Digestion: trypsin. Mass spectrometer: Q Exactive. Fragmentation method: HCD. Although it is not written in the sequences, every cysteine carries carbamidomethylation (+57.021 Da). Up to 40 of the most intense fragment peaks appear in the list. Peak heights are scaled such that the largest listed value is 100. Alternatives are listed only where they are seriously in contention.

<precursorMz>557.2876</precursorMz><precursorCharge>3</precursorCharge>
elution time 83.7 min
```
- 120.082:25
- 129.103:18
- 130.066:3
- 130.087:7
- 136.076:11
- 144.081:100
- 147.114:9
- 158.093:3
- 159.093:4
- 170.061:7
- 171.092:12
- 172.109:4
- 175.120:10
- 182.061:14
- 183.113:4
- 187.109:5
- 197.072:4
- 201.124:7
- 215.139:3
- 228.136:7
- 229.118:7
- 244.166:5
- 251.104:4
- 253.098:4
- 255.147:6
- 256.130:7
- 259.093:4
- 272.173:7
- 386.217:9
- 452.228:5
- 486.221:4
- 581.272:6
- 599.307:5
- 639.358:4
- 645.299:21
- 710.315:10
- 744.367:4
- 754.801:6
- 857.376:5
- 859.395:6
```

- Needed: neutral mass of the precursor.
  Take the m/z, subtract 1.00728, multiply what remains by 3, and you get 1668.841 Da.

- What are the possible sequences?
  AGVEEIVLDVSGDNPR
Estimated probability: 0.99

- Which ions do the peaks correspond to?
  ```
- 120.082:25 unassigned
- 129.103:18 unassigned
- 130.066:3 unassigned
- 130.087:7 unassigned
- 136.076:11 unassigned
- 144.081:100 unassigned
- 147.114:9 unassigned
- 158.093:3 y1-NH3
- 159.093:4 unassigned
- 170.061:7 unassigned
- 171.092:12 unassigned
- 172.109:4 unassigned
- 175.120:10 y1
- 182.061:14 unassigned
- 183.113:4 unassigned
- 187.109:5 unassigned
- 197.072:4 unassigned
- 201.124:7 unassigned
- 215.139:3 unassigned
- 228.136:7 b3
- 229.118:7 unassigned
- 244.166:5 unassigned
- 251.104:4 unassigned
- 253.098:4 unassigned
- 255.147:6 y2-NH3
- 256.130:7 unassigned
- 259.093:4 unassigned
- 272.173:7 y2
- 386.217:9 y3
- 452.228:5 unassigned
- 486.221:4 b5
- 581.272:6 unassigned
- 599.307:5 b6
- 639.358:4 unassigned
- 645.299:21 y6
- 710.315:10 unassigned
- 744.367:4 y7
- 754.801:6 unassigned
- 857.376:5 unassigned
- 859.395:6 y8
```

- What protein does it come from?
  Corrinoid/iron-sulfur protein large subunit (acsC_1, A0A2C9CDH8, Kuenenia stuttgartiensis), residues 224 to 239 (shared; other genes: 1).

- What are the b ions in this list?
  b3, b5 and b6.